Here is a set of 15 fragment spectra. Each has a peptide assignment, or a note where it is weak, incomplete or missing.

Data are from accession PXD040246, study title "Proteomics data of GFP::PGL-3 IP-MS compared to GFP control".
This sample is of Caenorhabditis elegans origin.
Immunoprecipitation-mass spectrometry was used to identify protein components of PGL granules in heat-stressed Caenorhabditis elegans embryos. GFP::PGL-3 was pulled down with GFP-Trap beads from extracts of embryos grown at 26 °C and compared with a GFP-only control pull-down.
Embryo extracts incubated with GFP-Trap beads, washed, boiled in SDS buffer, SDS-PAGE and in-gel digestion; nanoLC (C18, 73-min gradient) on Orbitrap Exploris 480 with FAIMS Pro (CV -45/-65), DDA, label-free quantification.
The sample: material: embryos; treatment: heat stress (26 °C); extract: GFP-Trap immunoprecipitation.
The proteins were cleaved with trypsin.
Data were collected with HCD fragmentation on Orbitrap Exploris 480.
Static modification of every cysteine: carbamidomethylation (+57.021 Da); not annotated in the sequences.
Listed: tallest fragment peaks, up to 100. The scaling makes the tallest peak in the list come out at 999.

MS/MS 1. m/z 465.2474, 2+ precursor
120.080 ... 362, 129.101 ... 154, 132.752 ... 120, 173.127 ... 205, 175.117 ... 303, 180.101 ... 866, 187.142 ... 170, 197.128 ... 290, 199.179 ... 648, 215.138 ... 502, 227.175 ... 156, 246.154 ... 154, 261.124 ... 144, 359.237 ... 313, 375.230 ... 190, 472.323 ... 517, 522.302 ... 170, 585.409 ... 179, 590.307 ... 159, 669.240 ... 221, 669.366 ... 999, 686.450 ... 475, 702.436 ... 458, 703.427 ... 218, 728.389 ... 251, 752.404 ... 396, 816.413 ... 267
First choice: IM(ox)FFLSR
Confidence in the match: firm
Fragment annotation: 175.117 y1; 375.230 y3; 522.302 y4; 669.366 y5; 261.124 b2; 752.404 y6-64; 197.128 b2-64; 120.080 imm F

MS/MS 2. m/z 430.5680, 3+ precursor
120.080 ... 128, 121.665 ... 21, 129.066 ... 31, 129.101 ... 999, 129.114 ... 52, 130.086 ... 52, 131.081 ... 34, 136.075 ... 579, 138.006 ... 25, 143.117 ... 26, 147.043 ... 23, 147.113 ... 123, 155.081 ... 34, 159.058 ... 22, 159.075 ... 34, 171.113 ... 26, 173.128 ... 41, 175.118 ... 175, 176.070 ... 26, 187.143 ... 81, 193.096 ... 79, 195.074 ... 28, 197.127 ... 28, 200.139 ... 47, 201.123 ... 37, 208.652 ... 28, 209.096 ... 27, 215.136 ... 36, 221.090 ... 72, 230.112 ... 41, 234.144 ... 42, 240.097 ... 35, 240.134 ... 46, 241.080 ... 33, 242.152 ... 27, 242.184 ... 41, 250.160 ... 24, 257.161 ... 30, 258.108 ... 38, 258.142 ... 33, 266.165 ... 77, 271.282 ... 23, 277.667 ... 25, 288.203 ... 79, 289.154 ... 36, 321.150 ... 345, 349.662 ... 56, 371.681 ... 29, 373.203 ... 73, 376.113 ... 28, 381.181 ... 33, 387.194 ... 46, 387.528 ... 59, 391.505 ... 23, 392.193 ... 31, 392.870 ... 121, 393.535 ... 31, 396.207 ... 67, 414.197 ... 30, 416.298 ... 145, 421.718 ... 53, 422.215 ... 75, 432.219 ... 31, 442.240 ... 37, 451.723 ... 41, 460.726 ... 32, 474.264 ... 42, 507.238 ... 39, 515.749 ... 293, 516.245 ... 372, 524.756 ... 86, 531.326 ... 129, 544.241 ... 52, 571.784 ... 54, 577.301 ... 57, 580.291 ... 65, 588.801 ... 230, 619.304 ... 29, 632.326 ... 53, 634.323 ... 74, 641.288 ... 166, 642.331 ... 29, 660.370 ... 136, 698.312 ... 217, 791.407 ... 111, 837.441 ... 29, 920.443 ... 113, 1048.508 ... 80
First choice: IKQEMEDKLR
Confidence in the match: firm
Fragment annotation: 175.118 y1; 288.203 y2; 416.298 y3; 208.652 y3^2; 531.326 y4; 266.165 y4^2; 660.370 y5; 791.407 y6; 396.207 y6^2; 920.443 y7; 460.726 y7^2; 1048.508 y8; 524.756 y8^2; 588.801 y9^2; 392.870 y9^3; 242.184 b2; 200.139 y3-17^2; 257.161 y4-18^2; 451.723 y7-18^2; 515.749 y8-18^2; 516.245 y8-17^2; 580.291 y9-17^2; 371.681 b6-17^2; 129.114 imm R

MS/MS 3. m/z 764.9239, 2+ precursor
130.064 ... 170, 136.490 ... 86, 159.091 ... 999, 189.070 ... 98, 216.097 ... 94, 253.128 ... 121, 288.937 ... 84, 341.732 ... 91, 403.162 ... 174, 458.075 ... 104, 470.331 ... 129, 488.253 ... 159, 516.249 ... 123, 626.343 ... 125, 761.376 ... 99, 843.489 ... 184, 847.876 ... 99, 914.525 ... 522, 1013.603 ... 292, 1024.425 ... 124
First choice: MGVDLVAASTNPLIK
Confidence in the match: good
Fragment annotation: 470.331 y4; 843.489 y8; 914.525 y9; 1013.603 y10; 189.070 b2; 403.162 b4; 516.249 b5; 488.253 a5

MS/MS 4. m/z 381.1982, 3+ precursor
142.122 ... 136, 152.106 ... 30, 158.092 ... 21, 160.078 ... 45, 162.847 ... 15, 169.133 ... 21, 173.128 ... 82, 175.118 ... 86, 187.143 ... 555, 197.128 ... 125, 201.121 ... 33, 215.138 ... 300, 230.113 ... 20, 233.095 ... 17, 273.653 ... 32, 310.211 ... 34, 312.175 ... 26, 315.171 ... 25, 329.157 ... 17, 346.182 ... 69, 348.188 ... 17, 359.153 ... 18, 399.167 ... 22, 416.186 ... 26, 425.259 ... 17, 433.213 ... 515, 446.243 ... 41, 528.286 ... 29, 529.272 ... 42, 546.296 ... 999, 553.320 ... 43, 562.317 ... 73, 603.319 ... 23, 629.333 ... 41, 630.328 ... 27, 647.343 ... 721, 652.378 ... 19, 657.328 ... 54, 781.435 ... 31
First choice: MTQEVQIHR
Confidence in the match: good
Fragment annotation: 175.118 y1; 312.175 y2; 425.259 y3; 553.320 y4; 652.378 y5; 781.435 y6; 233.095 b2; 158.092 y1-17; 446.243 y7-18^2

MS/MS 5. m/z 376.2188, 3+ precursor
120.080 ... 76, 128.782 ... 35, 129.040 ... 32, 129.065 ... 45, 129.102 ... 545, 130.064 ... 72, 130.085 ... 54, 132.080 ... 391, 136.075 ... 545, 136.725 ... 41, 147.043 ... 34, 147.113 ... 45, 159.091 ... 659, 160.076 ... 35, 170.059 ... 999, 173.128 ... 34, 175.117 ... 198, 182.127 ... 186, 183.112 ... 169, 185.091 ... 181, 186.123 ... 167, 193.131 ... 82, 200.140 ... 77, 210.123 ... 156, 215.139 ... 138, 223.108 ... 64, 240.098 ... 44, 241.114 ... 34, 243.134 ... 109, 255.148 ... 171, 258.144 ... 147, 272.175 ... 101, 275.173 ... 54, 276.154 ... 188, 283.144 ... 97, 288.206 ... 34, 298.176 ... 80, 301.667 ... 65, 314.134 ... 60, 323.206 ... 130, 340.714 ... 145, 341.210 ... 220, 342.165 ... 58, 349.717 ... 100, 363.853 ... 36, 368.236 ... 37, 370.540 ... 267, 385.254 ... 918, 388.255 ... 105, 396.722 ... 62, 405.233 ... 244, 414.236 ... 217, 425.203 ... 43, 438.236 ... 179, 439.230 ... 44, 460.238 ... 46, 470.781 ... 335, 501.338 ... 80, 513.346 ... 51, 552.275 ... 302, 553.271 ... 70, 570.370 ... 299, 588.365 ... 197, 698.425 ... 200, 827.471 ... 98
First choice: WLEQGKPLR
Confidence in the match: firm
Fragment annotation: 175.117 y1; 385.254 y3; 193.131 y3^2; 513.346 y4; 570.370 y5; 698.425 y6; 349.717 y6^2; 827.471 y7; 414.236 y7^2; 470.781 y8^2; 405.233 y7-18^2; 272.175 a2; 370.540 prec-17^3; 159.091 imm W

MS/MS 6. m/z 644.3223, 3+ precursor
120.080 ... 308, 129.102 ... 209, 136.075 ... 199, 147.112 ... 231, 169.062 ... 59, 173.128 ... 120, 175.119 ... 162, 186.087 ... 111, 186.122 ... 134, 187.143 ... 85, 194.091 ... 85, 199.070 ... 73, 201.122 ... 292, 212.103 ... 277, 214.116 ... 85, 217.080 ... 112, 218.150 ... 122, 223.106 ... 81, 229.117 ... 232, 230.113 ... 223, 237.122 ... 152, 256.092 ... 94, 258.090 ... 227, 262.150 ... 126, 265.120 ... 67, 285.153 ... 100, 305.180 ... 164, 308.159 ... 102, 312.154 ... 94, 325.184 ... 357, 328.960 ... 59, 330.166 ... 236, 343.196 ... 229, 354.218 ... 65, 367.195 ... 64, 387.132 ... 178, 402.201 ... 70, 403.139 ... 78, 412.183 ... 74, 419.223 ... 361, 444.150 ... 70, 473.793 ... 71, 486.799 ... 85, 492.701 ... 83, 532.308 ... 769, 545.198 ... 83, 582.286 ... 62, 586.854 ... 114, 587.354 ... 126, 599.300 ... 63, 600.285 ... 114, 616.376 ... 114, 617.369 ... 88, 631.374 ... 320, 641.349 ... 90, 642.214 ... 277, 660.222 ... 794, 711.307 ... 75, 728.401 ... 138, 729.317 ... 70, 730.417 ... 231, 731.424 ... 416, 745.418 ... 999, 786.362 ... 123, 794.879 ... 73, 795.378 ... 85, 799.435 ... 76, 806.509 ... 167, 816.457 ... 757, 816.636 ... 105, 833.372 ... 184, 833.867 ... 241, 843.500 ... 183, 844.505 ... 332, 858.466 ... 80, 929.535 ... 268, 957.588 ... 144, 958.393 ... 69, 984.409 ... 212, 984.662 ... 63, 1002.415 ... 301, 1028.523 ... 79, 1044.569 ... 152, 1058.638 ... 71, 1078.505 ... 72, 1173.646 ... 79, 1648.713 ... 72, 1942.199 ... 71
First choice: QTIPCEGTDLANVLNSAK
Confidence in the match: firm
Fragment annotation: 147.112 y1; 218.150 y2; 305.180 y3; 419.223 y4; 532.308 y5; 631.374 y6; 745.418 y7; 816.457 y8; 929.535 y9; 1044.569 y10; 794.879 y15^2; 230.113 b2; 343.196 b3; 600.285 b5; 729.317 b6; 1002.415 b9; 129.102 y1-18; 201.122 y2-17; 402.201 y4-17; 799.435 y8-17; 786.362 y15-17^2; 212.103 b2-18; 325.184 b3-18; 711.307 b6-18; 984.409 b9-18; 186.087 internal AN; 186.122 internal NV-28; 199.070 internal TD-18; 214.116 internal NV; 217.080 internal TD; 229.117 internal DL; 258.090 internal PC; 285.153 internal ANV; 312.154 internal TDL-18; 330.166 internal TDL; 387.132 internal PCE; 444.150 internal PCEG; 545.198 internal PCEGT; 660.222 internal PCEGTD; 795.378 y15^2 isotope

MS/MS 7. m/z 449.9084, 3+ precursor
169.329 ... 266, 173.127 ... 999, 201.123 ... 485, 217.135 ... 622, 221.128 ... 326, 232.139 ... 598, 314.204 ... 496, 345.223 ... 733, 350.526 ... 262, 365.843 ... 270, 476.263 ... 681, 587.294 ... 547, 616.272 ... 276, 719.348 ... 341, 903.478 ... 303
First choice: TVLMLADQMIGR
Confidence in the match: firm
Fragment annotation: 232.139 y2; 345.223 y3; 476.263 y4; 719.348 y6; 201.123 b2; 314.204 b3; 587.294 y5-17; 173.127 a2

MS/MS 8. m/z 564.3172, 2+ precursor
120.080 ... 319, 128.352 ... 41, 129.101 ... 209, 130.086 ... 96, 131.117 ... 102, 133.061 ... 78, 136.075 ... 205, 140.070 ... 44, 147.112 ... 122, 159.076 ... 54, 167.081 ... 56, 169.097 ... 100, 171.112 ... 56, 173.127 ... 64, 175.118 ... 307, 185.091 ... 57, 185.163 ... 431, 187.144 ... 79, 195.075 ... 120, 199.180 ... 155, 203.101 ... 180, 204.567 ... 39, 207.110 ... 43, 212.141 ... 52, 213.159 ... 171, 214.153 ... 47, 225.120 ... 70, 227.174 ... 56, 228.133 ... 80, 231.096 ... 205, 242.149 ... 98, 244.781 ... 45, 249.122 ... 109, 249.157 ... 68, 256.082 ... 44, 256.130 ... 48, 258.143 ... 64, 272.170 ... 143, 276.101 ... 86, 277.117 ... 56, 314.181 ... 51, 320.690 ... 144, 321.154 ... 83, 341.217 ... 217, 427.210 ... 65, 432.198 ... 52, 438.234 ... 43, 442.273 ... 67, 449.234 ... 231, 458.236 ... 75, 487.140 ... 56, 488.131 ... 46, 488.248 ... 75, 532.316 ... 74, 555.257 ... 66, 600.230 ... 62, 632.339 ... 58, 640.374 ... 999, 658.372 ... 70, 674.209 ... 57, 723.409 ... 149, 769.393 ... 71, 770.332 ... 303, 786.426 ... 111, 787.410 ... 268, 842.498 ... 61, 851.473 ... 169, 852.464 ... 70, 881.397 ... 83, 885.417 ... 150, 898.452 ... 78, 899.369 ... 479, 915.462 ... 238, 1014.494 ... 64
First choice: IVQM(ox)PTGLPR
Confidence in the match: firm
Fragment annotation: 175.118 y1; 272.170 y2; 442.273 y4; 640.374 y6; 320.690 y6^2; 787.410 y7; 915.462 y8; 458.236 y8^2; 213.159 b2; 341.217 b3; 488.248 b4; 723.409 y7-64; 769.393 y7-18; 851.473 y8-64; 898.452 y8-17; 449.234 y8-18^2; 185.163 a2; 532.316 prec-64^2; 256.130 internal PTG

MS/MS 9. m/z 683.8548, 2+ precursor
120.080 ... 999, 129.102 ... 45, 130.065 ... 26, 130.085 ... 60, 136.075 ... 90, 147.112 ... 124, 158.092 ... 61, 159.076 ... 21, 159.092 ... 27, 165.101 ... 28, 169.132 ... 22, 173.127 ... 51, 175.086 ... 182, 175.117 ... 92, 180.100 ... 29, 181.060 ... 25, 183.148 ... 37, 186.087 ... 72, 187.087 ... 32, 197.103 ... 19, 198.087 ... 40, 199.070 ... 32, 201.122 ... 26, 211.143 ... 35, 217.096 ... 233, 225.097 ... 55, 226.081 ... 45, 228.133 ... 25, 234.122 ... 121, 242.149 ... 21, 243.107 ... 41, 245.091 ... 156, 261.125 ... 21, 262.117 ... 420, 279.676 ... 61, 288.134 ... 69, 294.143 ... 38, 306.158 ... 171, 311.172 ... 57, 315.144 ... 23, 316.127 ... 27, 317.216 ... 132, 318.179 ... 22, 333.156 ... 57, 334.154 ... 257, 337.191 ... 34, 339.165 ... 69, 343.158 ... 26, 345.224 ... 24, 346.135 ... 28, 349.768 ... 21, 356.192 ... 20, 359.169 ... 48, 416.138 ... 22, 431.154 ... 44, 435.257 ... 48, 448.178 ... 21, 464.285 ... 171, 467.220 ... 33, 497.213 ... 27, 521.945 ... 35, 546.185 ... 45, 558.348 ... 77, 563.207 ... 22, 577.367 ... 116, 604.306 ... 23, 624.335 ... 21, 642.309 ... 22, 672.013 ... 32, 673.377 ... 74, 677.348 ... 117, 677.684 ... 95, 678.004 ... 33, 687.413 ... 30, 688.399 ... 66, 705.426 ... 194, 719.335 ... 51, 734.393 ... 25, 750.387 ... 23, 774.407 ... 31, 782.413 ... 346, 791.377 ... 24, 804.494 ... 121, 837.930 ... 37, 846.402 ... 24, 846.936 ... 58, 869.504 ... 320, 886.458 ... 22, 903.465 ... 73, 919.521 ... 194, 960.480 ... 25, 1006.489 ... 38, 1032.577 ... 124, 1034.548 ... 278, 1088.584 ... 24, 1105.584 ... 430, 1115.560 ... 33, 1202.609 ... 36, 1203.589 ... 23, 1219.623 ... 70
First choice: FNADDVQLFGIK
Confidence in the match: firm
Fragment annotation: 147.112 y1; 317.216 y3; 464.285 y4; 577.367 y5; 705.426 y6; 804.494 y7; 919.521 y8; 1034.548 y9; 1105.584 y10; 1219.623 y11; 262.117 b2; 333.156 b3; 448.178 b4; 563.207 b5; 129.102 y1-18; 130.085 y1-17; 688.399 y6-17; 1202.609 y11-17; 245.091 b2-17; 315.144 b3-18; 316.127 b3-17; 431.154 b4-17; 546.185 b5-17; 234.122 a2; 158.092 internal NA-28; 186.087 internal NA; 228.133 internal VQ; 242.149 internal QL; 318.179 internal LFG; 343.158 internal DVQ; 416.138 internal NADD; 120.080 imm F

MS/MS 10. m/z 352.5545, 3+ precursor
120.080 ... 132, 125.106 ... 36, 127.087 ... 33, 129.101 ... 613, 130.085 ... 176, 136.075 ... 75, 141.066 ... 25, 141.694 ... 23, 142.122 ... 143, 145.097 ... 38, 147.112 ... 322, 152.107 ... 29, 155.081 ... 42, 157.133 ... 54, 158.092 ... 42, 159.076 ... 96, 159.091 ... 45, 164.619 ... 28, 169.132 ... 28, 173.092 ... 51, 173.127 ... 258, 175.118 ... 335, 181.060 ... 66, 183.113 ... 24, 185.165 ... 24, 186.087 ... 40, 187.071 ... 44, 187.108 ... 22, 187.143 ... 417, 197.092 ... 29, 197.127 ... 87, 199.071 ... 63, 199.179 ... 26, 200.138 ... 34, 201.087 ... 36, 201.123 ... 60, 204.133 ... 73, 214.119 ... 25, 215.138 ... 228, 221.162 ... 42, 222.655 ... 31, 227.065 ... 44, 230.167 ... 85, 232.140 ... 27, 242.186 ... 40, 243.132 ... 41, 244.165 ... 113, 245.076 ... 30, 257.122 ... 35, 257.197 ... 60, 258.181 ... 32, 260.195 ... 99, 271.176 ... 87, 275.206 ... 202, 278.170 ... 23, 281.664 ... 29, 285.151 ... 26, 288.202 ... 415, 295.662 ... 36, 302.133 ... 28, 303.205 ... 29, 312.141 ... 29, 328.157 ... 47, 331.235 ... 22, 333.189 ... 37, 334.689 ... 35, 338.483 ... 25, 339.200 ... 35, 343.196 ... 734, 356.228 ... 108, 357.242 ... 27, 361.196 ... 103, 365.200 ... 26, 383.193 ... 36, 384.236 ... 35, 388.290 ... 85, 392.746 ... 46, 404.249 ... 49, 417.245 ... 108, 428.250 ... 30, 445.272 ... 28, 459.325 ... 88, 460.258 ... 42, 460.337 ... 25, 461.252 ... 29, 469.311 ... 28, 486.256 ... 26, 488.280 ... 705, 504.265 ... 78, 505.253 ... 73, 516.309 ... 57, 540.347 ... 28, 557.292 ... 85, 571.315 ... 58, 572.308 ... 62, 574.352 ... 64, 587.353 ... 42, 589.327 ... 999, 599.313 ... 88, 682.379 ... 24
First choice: KQVIAANAIK
Confidence in the match: good
Fragment annotation: 147.112 y1; 260.195 y2; 331.235 y3; 445.272 y4; 516.309 y5; 587.353 y6; 356.228 b3; 469.311 b4; 540.347 b5; 129.101 y1-18; 130.085 y1-17; 242.186 y2-18; 428.250 y4-17; 120.080 b2-18^2; 339.200 b3-17

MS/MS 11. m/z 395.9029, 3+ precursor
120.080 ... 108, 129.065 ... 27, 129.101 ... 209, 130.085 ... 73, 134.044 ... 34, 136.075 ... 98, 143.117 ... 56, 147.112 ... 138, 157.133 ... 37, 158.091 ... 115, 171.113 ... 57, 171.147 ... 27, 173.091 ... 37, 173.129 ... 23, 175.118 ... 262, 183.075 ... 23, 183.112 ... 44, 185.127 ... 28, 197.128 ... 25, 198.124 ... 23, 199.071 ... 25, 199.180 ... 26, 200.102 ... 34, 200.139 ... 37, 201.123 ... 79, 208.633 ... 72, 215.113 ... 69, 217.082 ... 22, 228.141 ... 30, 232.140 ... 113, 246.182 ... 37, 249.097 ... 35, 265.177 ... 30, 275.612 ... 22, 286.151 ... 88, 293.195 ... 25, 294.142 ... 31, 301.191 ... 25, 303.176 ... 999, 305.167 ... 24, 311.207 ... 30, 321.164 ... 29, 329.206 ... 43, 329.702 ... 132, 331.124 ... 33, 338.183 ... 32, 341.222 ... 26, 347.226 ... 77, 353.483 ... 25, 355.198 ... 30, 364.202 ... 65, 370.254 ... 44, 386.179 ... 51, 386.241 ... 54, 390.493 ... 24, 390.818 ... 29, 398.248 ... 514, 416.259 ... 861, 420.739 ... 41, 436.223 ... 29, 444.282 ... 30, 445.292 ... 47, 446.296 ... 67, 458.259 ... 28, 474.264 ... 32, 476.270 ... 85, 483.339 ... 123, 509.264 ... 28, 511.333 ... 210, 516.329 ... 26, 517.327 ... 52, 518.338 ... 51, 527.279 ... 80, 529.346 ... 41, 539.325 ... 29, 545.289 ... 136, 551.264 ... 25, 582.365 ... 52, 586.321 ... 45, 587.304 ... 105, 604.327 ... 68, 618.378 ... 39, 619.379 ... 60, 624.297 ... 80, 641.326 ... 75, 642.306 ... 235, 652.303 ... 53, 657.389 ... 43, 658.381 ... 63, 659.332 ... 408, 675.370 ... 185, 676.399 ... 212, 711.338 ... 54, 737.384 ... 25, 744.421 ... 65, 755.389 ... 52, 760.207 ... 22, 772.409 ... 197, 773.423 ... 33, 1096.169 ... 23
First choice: RALGIAQESLK
Confidence in the match: firm
Fragment annotation: 147.112 y1; 347.226 y3; 476.270 y4; 604.327 y5; 675.370 y6; 338.183 y6^2; 228.141 b2; 398.248 b4; 511.333 b5; 582.365 b6; 129.101 y1-18; 130.085 y1-17; 458.259 y4-18; 586.321 y5-18; 587.304 y5-17; 370.254 a4; 483.339 a5

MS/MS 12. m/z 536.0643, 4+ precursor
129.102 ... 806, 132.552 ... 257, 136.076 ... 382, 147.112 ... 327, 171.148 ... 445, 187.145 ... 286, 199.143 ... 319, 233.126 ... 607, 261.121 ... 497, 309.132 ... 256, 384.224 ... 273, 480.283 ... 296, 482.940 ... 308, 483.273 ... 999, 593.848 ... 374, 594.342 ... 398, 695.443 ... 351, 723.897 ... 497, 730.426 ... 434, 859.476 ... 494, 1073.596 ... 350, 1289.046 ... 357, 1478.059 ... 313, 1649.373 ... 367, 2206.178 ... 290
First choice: VVKPGTLPYLTIEHILGYK
Confidence in the match: good
Fragment annotation: 147.112 y1; 480.283 y4; 730.426 y6; 859.476 y7; 1073.596 y9; 593.848 y10^2; 723.897 y12^2; 482.940 y12^3; 199.143 b2; 695.443 b7; 129.102 y1-18; 171.148 a2; 233.126 internal PY-28; 261.121 internal PY; 384.224 internal KPGT; 136.076 imm Y

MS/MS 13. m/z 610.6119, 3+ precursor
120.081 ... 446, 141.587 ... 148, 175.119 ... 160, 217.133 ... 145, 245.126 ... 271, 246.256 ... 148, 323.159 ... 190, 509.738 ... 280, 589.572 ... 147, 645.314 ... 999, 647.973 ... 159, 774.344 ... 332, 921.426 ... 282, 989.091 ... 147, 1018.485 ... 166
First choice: QAFSGFSSPFEPNMQR
Confidence in the match: good
Fragment annotation: 175.119 y1; 645.314 y5; 323.159 y5^2; 774.344 y6; 921.426 y7; 1018.485 y8; 509.738 y8^2; 217.133 internal PF-28; 245.126 internal PF; 120.081 imm F

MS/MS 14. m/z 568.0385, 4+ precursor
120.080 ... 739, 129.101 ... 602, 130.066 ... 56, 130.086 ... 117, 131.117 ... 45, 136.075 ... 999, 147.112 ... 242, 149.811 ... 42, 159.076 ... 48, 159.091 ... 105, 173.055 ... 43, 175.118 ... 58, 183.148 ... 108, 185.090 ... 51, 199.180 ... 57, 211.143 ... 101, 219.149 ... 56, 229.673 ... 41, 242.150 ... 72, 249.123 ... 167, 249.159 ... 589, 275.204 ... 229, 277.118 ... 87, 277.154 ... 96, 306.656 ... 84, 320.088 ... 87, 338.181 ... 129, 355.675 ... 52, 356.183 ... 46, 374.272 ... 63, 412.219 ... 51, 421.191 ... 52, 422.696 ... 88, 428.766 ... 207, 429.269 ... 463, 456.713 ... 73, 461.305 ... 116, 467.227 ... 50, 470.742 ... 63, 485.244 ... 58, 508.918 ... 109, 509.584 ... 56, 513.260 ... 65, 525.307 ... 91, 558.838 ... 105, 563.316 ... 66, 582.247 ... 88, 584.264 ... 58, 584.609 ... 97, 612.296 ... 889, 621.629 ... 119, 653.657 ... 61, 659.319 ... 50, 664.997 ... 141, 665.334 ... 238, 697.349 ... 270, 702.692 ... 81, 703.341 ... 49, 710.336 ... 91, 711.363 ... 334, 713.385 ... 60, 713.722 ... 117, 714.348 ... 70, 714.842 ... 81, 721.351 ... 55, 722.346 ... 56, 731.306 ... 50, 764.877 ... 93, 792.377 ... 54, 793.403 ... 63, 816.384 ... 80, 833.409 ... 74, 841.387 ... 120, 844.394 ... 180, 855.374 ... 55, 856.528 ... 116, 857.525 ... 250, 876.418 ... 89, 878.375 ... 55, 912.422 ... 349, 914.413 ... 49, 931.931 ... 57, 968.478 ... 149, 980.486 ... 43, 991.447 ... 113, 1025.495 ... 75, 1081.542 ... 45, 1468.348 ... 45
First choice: YLLQSHSTSNLIAMKDEYR
Confidence in the match: firm
Fragment annotation: 175.118 y1; 338.181 y2; 467.227 y3; 582.247 y4; 710.336 y5; 355.675 y5^2; 841.387 y6; 421.191 y6^2; 912.422 y7; 456.713 y7^2; 1025.495 y8; 513.260 y8^2; 876.418 y15^2; 584.609 y15^3; 664.997 y17^3; 702.692 y18^3; 277.154 b2; 931.931 y16-17^2; 249.159 a2; 136.075 imm Y; 665.334 y17^3 isotope

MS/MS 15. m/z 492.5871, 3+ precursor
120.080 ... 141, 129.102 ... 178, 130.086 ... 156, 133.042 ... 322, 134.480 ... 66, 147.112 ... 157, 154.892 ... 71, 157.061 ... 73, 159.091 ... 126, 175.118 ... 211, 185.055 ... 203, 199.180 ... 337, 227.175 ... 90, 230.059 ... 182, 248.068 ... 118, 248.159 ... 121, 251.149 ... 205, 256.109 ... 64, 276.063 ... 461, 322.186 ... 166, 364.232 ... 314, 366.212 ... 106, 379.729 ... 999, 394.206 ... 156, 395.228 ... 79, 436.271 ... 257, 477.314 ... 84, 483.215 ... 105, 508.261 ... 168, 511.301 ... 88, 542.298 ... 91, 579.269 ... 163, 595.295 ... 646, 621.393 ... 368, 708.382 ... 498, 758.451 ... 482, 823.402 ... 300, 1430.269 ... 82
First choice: unidentified